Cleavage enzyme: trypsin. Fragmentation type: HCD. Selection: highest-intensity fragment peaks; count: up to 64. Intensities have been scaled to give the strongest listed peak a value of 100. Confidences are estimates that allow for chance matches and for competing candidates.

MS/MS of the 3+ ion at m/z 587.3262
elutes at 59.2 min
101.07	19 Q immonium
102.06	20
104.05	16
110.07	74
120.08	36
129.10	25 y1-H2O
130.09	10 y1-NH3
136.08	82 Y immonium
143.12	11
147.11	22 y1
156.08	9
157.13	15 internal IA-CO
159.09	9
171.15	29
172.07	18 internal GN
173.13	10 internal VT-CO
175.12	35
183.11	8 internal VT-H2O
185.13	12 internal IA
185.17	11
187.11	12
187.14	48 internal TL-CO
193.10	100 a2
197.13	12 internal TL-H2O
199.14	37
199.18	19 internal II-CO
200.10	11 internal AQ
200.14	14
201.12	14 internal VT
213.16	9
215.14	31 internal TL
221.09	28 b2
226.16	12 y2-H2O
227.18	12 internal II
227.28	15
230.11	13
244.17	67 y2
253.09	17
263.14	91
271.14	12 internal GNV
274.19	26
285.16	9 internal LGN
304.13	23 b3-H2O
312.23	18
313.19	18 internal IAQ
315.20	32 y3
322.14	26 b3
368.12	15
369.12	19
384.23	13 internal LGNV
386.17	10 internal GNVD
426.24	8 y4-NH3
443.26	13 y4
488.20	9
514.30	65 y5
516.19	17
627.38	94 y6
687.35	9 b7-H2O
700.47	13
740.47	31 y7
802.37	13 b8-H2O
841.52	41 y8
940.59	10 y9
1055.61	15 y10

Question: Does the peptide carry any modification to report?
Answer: No, nothing to report.

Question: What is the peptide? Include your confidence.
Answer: GYTLGNVDVTIIAQAPK
Match probability: 99%

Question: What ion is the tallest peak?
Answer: Ion: a2. m/z: 193.10. Corresponds to the first 2 residues (GY), charge 1+, minus CO.

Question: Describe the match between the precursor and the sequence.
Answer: Calculated m/z: 587.3245; error: +2.9 ppm.